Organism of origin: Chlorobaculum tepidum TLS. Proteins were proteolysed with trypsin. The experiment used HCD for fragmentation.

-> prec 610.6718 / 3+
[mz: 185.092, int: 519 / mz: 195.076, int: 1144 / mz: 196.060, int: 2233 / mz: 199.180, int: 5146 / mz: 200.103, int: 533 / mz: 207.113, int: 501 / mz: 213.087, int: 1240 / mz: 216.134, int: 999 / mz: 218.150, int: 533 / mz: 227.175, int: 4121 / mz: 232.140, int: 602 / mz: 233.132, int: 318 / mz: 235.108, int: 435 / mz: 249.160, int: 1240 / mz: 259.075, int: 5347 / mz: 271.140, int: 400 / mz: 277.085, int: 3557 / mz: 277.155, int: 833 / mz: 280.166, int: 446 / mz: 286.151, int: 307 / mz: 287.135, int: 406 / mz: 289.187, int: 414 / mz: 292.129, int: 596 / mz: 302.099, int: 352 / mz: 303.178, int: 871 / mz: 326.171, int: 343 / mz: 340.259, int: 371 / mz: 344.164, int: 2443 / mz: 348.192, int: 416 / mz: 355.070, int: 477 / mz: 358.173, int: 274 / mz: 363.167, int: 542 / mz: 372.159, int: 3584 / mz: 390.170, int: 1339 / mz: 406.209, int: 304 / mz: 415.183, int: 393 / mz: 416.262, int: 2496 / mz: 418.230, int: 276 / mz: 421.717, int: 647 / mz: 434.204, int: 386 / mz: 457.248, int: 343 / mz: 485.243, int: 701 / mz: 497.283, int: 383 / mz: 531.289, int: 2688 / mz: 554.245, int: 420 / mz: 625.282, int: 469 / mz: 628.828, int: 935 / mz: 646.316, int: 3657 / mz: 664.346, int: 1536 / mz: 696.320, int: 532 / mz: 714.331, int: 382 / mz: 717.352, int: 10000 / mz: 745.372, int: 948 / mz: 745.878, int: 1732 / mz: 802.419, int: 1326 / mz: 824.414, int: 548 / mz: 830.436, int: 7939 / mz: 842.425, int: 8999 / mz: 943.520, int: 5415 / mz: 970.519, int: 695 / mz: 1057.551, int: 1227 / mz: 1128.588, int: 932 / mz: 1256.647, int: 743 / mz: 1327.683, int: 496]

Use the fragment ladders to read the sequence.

Given a precursor m/z of 610.6718 and a charge of 3+, the neutral mass equals 1828.994 Da.

Start at 19.018 (water plus a proton) and follow the y series from the C-terminus:
y2 218.150: +199.132 = a gap (could be A + K, in either order)
y3 289.187: +71.037 = A
y4 418.230: +129.043 = E
y? 745.372: +327.142 = unidentified residues
y? 842.425: +97.053 = P
y? 970.519: +128.094 = K
y? 1057.551: +87.032 = S
y? 1128.588: +71.037 = A
y? 1256.647: +128.059 = a gap (could be Q, or A + G, in either order)
y? 1327.683: +71.036 = A
Delta mass, final y ion to intact peptide (MH+): 502.32 = unidentified residues

b ladder as read from the N-terminus, with a proton (1.007) as the base:
b2 227.175: +226.168 = perhaps L/I + L/I
b3 340.259: +113.084 = L/I

b 340.259 plus y 1327.683 differs from the neutral mass plus two protons by 163.07 = Y

These singly charged ions give only part of the sequence: [226.168 Da]LYA[128.059 Da]ASKP[327.142 Da]EA[199.132 Da]. Each L may be isoleucine.

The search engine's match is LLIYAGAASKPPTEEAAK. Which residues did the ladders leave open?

Gap 226.168 -> LL (226.168)
Gap 128.059 -> GA (128.059)
Gap 327.142 -> PTE (327.143)
Gap 199.132 -> AK (199.132)
Its calculated mass is 1828.993 Da, and the precursor gives 1828.994.

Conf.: almost certain, 99%
Labelled peaks:
199.180,a2
200.103,internal AGA
218.150,y2
227.175,b2
271.140,internal AGAA
287.135,internal GAAS
289.187,y3
292.129,internal YAG
340.259,b3
348.192,internal IYA
363.167,internal YAGA
418.230,y4
421.717,y8^2+
554.245,internal PPTEE
625.282,internal PPTEEA
628.828,y13^2+
664.346,y14^2+
745.372,y7
745.878,y15^2+
802.419,y16^2+
824.414,y8-H2O
842.425,y8
970.519,y9
1057.551,y10
1128.588,y11
1256.647,y13
1327.683,y14
Looks chimeric with: EM(+15.99)ILADDIAGR, charge 2, m/z 610.30; its peaks: y2 232.140, b2 277.085, y3 303.178, b3 390.170, y4 416.262, y5 531.289, y6 646.316, y7 717.352, y8 830.436, y9 943.520